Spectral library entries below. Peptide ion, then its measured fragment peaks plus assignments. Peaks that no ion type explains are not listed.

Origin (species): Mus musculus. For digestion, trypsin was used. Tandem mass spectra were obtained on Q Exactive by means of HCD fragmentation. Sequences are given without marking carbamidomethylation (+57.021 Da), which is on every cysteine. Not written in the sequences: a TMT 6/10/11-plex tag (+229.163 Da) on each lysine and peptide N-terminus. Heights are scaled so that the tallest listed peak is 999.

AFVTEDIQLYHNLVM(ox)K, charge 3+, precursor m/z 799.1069
101.071	214 imm Q
102.055	131 imm E
110.071	999 imm H
120.081	753 imm F
136.075	334 imm Y
230.170	992 cleaved tag
273.212	113 a1
301.207	146 b1
346.124	100 internal TED
365.192	40 internal HNL
376.275	296 y1
415.172	38 internal YHN
448.275	139 b2
459.313	330 y2-CH4SO
523.311	60 y2
547.343	196 b3
558.380	204 y3-CH4SO
622.384	50 y3
648.391	96 b4
671.465	147 y4-CH4SO
777.433	76 b5
785.507	200 y5-CH4SO
849.503	45 y5
892.458	495 b6
922.566	76 y6-CH4SO
1005.544	142 b7
1006.547	148 b7 13C
1133.603	163 b8
1134.605	165 b8 13C
1246.688	60 b9
1247.690	88 b9 13C
P(correct): 99%

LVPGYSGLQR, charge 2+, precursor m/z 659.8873
101.071	54 imm Q
112.087	53 imm R-NH3
136.075	153 imm Y
143.118	21 internal GL-CO
155.081	37 internal PG
157.108	19 y1-H2O
158.092	73 y1-NH3
171.112	19 internal GL
175.119	370 y1
230.170	822 cleaved tag
242.149	34 internal LQ
258.146	20 internal SGL
286.151	95 y2-NH3
303.177	34 y2
315.259	398 a1
318.144	45 internal PGY
343.254	999 b1
386.203	21 internal SGLQ
405.176	34 internal PGYS
414.327	175 a2
439.229	40 y8²⁺
442.322	616 b2
456.256	16 y4-NH3
462.199	32 internal PGYSG
473.281	36 y4
543.288	22 y5-NH3
560.314	40 y5
575.281	59 internal PGYSGL
596.396	104 b4
650.879	18 precursor-H2O²⁺
723.378	24 y6
731.464	40 a5
759.460	56 b5
780.399	71 y7
846.490	43 b6
859.440	43 y8-H2O
860.424	135 y8-NH3
877.451	826 y8
885.502	15 b7-H2O
903.512	164 b7
958.507	22 y9-H2O
959.493	18 y9-NH3
976.520	259 y9
988.603	26 a8
1016.595	45 b8
P(correct): 99%

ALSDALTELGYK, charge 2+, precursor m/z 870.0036
102.055	32 imm E
136.075	137 imm Y
230.170	999 cleaved tag
273.212	149 a1
301.207	347 b1
376.275	386 y1
386.296	67 a2
414.291	165 b2
473.327	29 a3
501.323	68 b3
539.339	92 y2
596.360	181 y3
616.349	349 b4
687.386	150 b5
709.444	126 y4
800.470	100 b6
838.487	42 y5
839.489	42 y5 13C
883.509	23 b7-H2O
901.520	41 b7
939.532	61 y6
1030.559	70 b8
1031.568	88 b8 13C
1052.620	25 y7
1123.656	51 y8
1143.649	35 b9
1200.668	20 b10
P(correct): 99%